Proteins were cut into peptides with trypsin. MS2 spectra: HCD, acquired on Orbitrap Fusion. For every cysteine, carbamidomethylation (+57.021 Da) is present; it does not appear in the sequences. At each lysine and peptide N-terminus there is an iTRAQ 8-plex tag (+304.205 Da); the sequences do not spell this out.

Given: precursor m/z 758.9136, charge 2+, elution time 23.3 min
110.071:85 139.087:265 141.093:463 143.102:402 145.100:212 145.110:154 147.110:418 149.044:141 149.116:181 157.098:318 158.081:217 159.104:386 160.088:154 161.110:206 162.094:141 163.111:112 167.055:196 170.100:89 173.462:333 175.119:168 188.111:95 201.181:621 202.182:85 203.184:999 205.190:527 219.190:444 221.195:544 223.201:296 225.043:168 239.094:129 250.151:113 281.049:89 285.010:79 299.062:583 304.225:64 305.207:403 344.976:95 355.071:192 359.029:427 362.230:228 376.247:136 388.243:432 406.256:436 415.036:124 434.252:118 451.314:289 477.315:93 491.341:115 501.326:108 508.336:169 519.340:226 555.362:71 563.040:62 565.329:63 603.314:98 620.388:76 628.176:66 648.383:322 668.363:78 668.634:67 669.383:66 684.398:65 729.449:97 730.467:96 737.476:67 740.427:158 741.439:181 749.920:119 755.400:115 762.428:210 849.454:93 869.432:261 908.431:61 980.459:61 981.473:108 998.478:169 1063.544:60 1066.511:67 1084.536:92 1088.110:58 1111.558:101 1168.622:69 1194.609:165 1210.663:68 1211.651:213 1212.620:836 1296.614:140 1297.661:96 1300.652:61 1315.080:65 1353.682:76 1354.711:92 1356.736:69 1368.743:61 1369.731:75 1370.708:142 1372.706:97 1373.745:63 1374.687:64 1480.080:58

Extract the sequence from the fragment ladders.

Precursor m/z 758.9136, charge 2+, neutral mass 1515.813 Da.

Take water plus a proton (19.018) as the start and read the y series from the C-terminus:
y1 451.314: +432.296 = K(+304.21)
y2 508.336: +57.022 = G
y3 668.363: +160.027 = C(+57.02)
y4 755.400: +87.037 = S
y5 869.432: +114.032 = N
y6 998.478: +129.046 = E
y7 1111.558: +113.080 = L/I
Delta (MH+ - last y): 405.26 = T with the terminal +304.21

From the N-terminus, the b series, with one proton (1.007) as its origin:
b1 406.256: +405.249 = T with the terminal +304.21
b2 519.340: +113.084 = L/I
b3 648.383: +129.043 = E
b4 762.428: +114.045 = N
b5 849.454: +87.026 = S
b7 1066.511: +217.057 = possibly C(+57.02) + G (order not shown)
From the last b ion up to MH+ less water: 432.30 = K(+304.21)

The peptide in the match is TLENSCGK, at 1515.818 Da by calculation. The ladders do not distinguish L from I.

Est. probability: 0.99
Labelled peaks:
m/z 406.256: b1
m/z 305.207: intact tag
m/z 648.383: b3
m/z 451.314: y1
m/z 869.432: y5
m/z 519.340: b2
m/z 762.428: b4
m/z 508.336: y2
m/z 998.478: y6
m/z 491.341: a2
m/z 755.400: y4
m/z 501.326: b2-H2O
m/z 1111.558: y7
m/z 849.454: b5
m/z 668.363: y3
m/z 620.388: a3
m/z 1066.511: b7
m/z 980.459: y6-H2O